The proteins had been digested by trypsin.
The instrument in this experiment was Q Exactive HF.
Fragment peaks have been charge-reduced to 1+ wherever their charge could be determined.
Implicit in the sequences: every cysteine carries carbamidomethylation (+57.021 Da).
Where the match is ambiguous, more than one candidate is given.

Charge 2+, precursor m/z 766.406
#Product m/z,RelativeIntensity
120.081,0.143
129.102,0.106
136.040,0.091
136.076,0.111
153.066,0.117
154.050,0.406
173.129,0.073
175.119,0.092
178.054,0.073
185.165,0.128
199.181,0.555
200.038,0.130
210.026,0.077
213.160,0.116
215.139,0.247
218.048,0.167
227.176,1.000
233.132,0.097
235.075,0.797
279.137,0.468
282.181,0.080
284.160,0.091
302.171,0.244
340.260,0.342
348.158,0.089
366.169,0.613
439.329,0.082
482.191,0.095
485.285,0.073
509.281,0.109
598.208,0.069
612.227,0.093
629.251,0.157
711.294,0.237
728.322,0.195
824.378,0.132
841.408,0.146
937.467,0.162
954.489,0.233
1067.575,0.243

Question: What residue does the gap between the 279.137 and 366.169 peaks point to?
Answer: The residue mass of serine (S) is 87.032, which matches the gap of 87.032.

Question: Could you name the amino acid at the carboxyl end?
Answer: Leucine or isoleucine, symbol L/I.

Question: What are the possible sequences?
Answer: LLIVDDNGNLVSM(ox)L [high]

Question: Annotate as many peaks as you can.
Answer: int IV-CO = 185.165; a2 = 199.181; int IV = 213.160; y2-CH4SO = 215.139; b2 = 227.176; int SM(ox) = 235.075; y2 = 279.137; y3-CH4SO = 302.171; b3 = 340.260; y3-H2O = 348.158; y3 = 366.169; b4 = 439.329; b9-NH3 = 937.467; b9 = 954.489; b10 = 1067.575

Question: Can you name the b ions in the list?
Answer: b2, b3, b4, b9 and b10.